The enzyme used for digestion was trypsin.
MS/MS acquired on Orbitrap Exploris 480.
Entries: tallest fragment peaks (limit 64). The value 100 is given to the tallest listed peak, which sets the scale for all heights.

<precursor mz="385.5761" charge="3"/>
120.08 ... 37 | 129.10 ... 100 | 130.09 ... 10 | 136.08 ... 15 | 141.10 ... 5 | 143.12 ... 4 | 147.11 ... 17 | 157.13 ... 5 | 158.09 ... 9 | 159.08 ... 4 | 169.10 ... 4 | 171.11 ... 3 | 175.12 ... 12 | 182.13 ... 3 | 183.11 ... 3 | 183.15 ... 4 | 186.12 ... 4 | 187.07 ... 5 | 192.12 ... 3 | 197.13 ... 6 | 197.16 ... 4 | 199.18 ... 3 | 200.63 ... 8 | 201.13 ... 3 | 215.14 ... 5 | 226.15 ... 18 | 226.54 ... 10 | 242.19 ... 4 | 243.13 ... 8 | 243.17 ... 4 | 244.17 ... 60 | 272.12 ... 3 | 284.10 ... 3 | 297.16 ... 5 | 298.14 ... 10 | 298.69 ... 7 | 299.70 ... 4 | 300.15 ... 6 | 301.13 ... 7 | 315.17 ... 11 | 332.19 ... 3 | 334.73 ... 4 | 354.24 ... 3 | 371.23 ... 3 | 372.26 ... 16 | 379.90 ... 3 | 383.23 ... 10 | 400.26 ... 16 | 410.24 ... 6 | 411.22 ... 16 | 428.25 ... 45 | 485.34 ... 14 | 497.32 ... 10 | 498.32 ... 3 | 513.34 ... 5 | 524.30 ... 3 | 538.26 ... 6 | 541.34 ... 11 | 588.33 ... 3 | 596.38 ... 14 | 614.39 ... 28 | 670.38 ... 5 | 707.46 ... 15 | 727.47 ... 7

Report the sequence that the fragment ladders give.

In neutral form, the 3+ precursor at m/z 385.5761 has a mass of 1153.706 Da.

y ladder, starting at 19.018 for water plus a proton, read from the C-terminus:
y1 147.11: +128.09 = K
y2 244.17: +97.06 = P
y3 372.26: +128.09 = K
y4 485.34: +113.08 = L/I
y5 614.39: +129.05 = E
y6 727.47: +113.08 = L/I
Spacing between the final y ion and MH+: 427.24 = an unread stretch

We read the b series from the N-terminus, starting from a proton (1.007):
b2 186.12: +185.11 = maybe G + K; order not shown
b3 315.17: +129.05 = E
b4 428.25: +113.08 = L/I
b5 541.34: +113.09 = L/I
b6 670.38: +129.04 = E

So far the sequence reads [gap 185.11]ELLELKPK, with masses in place of the unread parts. L = Leu or Ile.

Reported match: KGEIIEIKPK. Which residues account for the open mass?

185.11 Da is KG, whose residues add up to 185.116.
Total: 1153.707 Da calculated, 1153.706 Da from the precursor.

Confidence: very high
Marked peaks:
- 147.11: y1
- 244.17: y2
- 372.26: y3
- 485.34: y4
- 243.17: y4^2+
- 614.39: y5
- 727.47: y6
- 186.12: b2
- 315.17: b3
- 428.25: b4
- 541.34: b5
- 670.38: b6
- 129.10: y1-H2O
- 130.09: y1-NH3
- 226.15: y2-H2O
- 596.38: y5-H2O
- 298.69: y5-H2O^2+
- 169.10: b2-NH3
- 297.16: b3-H2O
- 298.14: b3-NH3
- 410.24: b4-H2O
- 411.22: b4-NH3
- 524.30: b5-NH3
- 383.23: b7-H2O^2+
- 400.26: a4
- 513.34: a5
- 379.90: prec-NH3^3+
- 159.08: int. GE-CO
- 187.07: int. GE
- 215.14: int. EI-CO
- 242.19: int. IK
- 243.13: int. EI
- 300.15: int. GEI
- 371.23: int. EIK